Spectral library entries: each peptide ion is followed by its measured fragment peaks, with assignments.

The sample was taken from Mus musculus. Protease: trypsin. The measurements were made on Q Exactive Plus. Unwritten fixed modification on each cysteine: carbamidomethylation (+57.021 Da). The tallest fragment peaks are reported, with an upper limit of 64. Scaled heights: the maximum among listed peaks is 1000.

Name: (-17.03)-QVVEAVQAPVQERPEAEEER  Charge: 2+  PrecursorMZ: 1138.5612
[175.118,754] "y1"
[207.661,149]
[246.902,172]
[267.106,206]
[304.160,976] "y2"
[310.174,160] "b3"
[433.201,233] "y3"
[439.213,645] "b4"
[510.254,1000] "b5"
[609.322,674] "b6"
[633.284,739] "y5"
[770.873,217]
[808.419,278] "b8"
[859.374,265] "y7"
[919.452,987] "y16^2+"
[1130.541,341]
[1176.590,203]
[1451.665,989] "y12-NH3"
[1523.680,217]
[1643.845,377] "b15"
[1972.963,725] "b18"
[2101.985,348] "b19"
[2103.023,266]
[2295.385,227]
Match confidence: near certain

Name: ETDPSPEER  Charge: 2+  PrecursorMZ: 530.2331
[74.061,20] "imm T"
[84.045,110] "imm E-H2O"
[84.081,235]
[86.097,151]
[87.079,22]
[88.040,263] "imm D"
[101.071,22]
[102.055,240] "a1"
[110.072,123]
[112.087,31] "imm R-NH3"
[115.051,24]
[116.070,21]
[129.102,250]
[130.086,77]
[136.075,35]
[140.070,123]
[147.112,112]
[157.097,273] "internal-PS-CO"
[158.080,27]
[167.081,111] "internal-PS-H2O"
[171.075,17]
[175.119,279] "y1"
[185.092,410] "internal-PS"
[195.076,427]
[199.072,25]
[203.102,142] "a2"
[204.134,134]
[213.086,251] "b2-H2O"
[226.118,35]
[228.134,30]
[231.097,81] "b2"
[240.132,22]
[244.129,26]
[262.152,20]
[265.632,117] "y4^2+"
[269.123,18]
[282.109,34] "internal-DPS-H2O"
[287.134,19] "y2-NH3"
[300.117,23] "internal-DPS"
[304.161,265] "y2"
[309.147,64] "y5^2+"
[310.104,81]
[312.143,18]
[319.161,98]
[327.202,19]
[328.114,36] "b3-H2O"
[356.648,18]
[357.674,282] "y6^2+"
[398.171,20]
[418.230,22]
[425.166,22] "b4-H2O"
[433.206,32] "y3"
[456.174,18]
[484.199,19]
[497.754,19]
[513.227,62] "y4-NH3"
[521.261,22]
[604.303,19]
[617.288,335] "y5"
[627.274,75]
[672.307,21]
[696.331,33] "y6-H2O"
[714.339,1000] "y6"
[829.366,129] "y7"
Match confidence: near certain

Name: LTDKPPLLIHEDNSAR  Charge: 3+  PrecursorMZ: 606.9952
[129.102,582]
[136.075,169]
[142.122,34]
[147.112,72]
[157.096,27]
[173.128,77]
[175.119,185] "y1"
[183.148,72] "internal-PL-CO"
[185.128,29]
[187.144,153] "a2"
[197.128,96] "b2-H2O"
[201.123,38]
[209.092,70]
[211.144,76] "internal-PL"
[214.118,190]
[215.138,69] "b2"
[221.128,29]
[226.118,266]
[228.133,28]
[230.080,38]
[244.128,181] "internal-DK"
[267.107,37] "internal-HE"
[308.197,90] "internal-PPL"
[312.154,70] "b3-H2O"
[324.228,77] "internal-PLL"
[327.167,51]
[327.201,62]
[393.286,39]
[414.683,238] "y7^2+"
[421.278,154] "internal-PPLL"
[447.232,217] "y4"
[454.574,39]
[497.608,28]
[506.367,35]
[527.766,67] "y9^2+"
[534.366,99] "internal-PPLLI"
[562.256,139] "y5"
[584.309,28] "y10^2+"
[632.832,243] "y11^2+"
[671.430,28]
[672.848,29] "y12-NH3^2+"
[681.360,1000] "y12^2+"
[691.299,344] "y6"
[710.355,75]
[745.908,29]
[765.450,70] "b7"
[774.360,135]
[823.442,86]
[828.357,519] "y7"
[829.350,153]
[831.448,30]
[878.535,99] "b8"
[887.440,37]
[915.483,37]
[941.437,226] "y8"
[948.467,30]
[956.498,30]
[1000.509,33]
[1012.476,29]
[1054.535,126] "y9"
[1167.609,75] "y10"
[1264.662,121] "y11"
[1361.735,34]
[1362.716,26]
Match confidence: near certain